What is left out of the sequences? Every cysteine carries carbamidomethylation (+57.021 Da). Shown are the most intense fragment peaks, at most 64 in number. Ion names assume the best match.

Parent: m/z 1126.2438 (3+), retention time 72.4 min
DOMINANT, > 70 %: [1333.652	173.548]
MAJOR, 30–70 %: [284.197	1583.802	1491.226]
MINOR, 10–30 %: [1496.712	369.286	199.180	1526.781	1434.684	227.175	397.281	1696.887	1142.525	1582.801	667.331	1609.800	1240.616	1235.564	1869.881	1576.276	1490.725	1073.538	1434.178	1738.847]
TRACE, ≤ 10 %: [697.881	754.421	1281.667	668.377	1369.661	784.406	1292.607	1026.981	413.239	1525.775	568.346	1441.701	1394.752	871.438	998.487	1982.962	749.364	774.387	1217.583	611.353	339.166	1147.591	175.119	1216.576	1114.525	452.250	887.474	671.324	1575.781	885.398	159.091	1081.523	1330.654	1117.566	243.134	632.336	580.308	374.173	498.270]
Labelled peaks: 159.09 W immonium, 175.12 y1, 199.18 a2, 227.18 b2, 243.13 internal IE, 284.20 b3, 369.29 a4, 374.17 internal IME, 397.28 b4, 413.24 internal GIIE, 498.27 internal PTWI, 580.31 y4, 611.35 internal PTWII, 667.33 y11++, 774.39 y6, 887.47 y7, 1073.54 y9, 1240.62 y20++, 1281.67 b11, 1333.65 y11, 1369.66 y22++, 1394.75 b12, 1434.18 y23++, 1434.68 y23++ isotope, 1490.73 y24++, 1491.23 y24++ isotope, 1496.71 y12, 1575.78 y26++, 1576.28 y26++ isotope, 1609.80 y13, 1738.85 y14, 1869.88 y15, 1982.96 y16
Candidate: LIGIIEEEPTWIIMELYPYGELGHYLER - 99%
Modifications: none
Molecular formula: C159H238N34O45S
Theoretical neutral mass: 3375.7101 Da
Mass error: -0.2 ppm
Explained intensity: 59%
Bond coverage: 18 of 27
Protein match: Protein-tyrosine kinase 2-beta (Ptk2b, Q9QVP9)
Measured neutral mass: 3375.710 Da
Residues whose order the peaks leave open: P9-W11, P18-Y19, G20-E21, G23-H24, Y25-E27
Probable co-eluting peptide: APWSLLGPVLSWQFSSYVGR (2+, m/z 1125.59): 668.38 b6, 1216.58 y10, 1525.78 y13, 1582.80 y14

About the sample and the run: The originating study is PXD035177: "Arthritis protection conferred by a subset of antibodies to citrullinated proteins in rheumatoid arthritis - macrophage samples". Material from Mus musculus was analysed. LPS-stimulated macrophage membrane/cytosolic protein extract immunoprecipitated with biotinylated antibodies on streptavidin beads; DTT/iodoacetamide, trypsin digestion, C18 desalting; nanoLC C18 50 cm, 80 min gradient, Orbitrap Fusion Lumos. Experimental condition: material: macrophage protein extract; treatment: LPS stimulation overnight; dose: 500 ng/ml LPS; extract: immunoprecipitation with biotinylated monoclonal antibody. The sample was digested using trypsin. Instrument: Orbitrap Fusion Lumos, HCD.